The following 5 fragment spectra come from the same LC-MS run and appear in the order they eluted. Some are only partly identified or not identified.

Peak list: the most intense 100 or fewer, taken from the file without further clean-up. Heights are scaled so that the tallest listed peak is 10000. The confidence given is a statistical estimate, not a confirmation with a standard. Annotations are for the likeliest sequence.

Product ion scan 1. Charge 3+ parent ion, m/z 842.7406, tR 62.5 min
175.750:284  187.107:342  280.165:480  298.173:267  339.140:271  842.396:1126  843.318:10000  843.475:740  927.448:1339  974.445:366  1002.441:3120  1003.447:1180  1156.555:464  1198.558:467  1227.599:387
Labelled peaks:
927.448,y9
1156.555,y11
1227.599,y12
1002.441,b9
1198.558,b11
187.107,a2
974.445,a9
280.165,internal PVT-H2O
298.173,internal PVT
339.140,internal GSGH
1003.447,b9 isotope
Proposed peptide: DVDDNRTSVPVTATQGSGHEDVVK - 60%; or another sequence or form - 40%

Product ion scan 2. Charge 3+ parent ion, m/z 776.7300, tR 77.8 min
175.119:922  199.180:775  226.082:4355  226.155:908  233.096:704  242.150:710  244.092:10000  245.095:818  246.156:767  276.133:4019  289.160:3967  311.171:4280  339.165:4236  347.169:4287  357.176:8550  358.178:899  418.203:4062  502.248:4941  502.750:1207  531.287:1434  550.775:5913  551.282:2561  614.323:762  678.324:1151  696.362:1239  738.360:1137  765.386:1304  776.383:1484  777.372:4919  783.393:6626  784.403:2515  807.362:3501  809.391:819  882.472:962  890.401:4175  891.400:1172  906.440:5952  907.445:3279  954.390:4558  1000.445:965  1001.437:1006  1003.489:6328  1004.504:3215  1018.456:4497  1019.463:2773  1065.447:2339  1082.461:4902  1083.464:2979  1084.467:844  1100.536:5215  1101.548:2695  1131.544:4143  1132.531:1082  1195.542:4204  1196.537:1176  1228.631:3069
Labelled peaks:
175.119,y1
246.156,y2
738.360,y7
809.391,y8
906.440,y9
1003.489,y10
502.248,y10++
1100.536,y11
550.775,y11++
276.133,b2
347.169,b3
1228.631,b12
678.324,y14-NH3++
502.750,y10++ isotope
551.282,y11++ isotope
907.445,y9 isotope
1101.548,y11 isotope
Proposed peptide: FQAVPKPTSNASPPPASSGFNAR - 90%
Modifications: none | Theoretical neutral mass: 2327.1658 Da | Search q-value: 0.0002

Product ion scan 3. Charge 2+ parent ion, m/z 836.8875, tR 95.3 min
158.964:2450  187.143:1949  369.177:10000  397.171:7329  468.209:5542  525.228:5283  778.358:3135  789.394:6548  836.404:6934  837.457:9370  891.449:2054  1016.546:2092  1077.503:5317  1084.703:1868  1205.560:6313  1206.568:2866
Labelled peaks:
778.358,y7
891.449,y8
1077.503,y10
1205.560,y12
397.171,b4
468.209,b5
525.228,b6
369.177,a4
1206.568,y12 isotope
Proposed peptide: (pyro)-QGDLAGADALTENTDAK - 90%
Modifications: cyclisation to pyroglutamate on the N-terminus | Theoretical neutral mass: 1671.7588 Da | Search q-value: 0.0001

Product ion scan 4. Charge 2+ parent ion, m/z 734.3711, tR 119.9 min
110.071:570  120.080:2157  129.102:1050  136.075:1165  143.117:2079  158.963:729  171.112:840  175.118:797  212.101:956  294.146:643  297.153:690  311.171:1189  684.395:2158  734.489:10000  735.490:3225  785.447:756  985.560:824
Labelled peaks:
684.395,y6
785.447,y7
985.560,y9
171.112,b2
129.102,y1-H2O
143.117,a2
297.153,internal PAQ
136.075,imm(Y)
Proposed peptide: GIC(mmts)YSLTPAQLQK - 90%
Modifications: methylthio (MMTS) blocking on C3 | Theoretical neutral mass: 1466.7262 Da | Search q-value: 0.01

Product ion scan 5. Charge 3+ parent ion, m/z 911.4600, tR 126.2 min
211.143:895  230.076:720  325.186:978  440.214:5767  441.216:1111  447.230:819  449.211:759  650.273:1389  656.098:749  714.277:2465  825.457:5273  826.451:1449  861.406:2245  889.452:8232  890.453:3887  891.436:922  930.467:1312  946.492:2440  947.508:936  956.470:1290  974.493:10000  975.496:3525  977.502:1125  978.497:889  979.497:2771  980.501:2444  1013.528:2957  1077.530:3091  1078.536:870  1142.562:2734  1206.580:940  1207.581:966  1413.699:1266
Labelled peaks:
447.230,y4
889.452,y8
1077.530,y10
1206.580,y11
1142.562,y21++
449.211,b3
861.406,b7
974.493,b8
1413.699,b12
825.457,y8-CH4SO
1013.528,y10-CH4SO
956.470,b8-H2O
946.492,a8
211.143,internal IP
230.076,internal ND
325.186,internal PLN
440.214,internal PLND
441.216,internal PLND isotope
890.453,y8 isotope
975.496,b8 isotope
1078.536,y10 isotope
1207.581,y11 isotope
Proposed peptide: EYRPVDTIPLNDLESTPVM(ox)VNSAR - 90%
Modifications: oxidation on M19 | Theoretical neutral mass: 2731.3487 Da | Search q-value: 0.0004

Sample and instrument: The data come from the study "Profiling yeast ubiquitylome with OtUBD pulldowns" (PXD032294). Sample source (organism): Saccharomyces cerevisiae. The study tests an affinity resin built from a high-affinity ubiquitin-binding domain (OtUBD) for enriching ubiquitylated proteins from budding yeast lysates. One experiment compares OtUBD resin with a control resin under native and denaturing lysis. A second compares OtUBD-enriched ubiquitylomes of wild-type yeast with E3 ligase deletion strains (bre1Δ, pib1Δ) by label-free quantitation. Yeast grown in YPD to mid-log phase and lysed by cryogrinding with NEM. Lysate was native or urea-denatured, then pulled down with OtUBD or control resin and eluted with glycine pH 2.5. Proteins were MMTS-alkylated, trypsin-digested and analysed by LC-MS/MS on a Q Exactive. Sample details: material: whole cell lysate, affinity pulldown eluate; medium: YPD; time: mid-exponential phase. Protease for the digest: trypsin. The mass spectrometer was Q Exactive.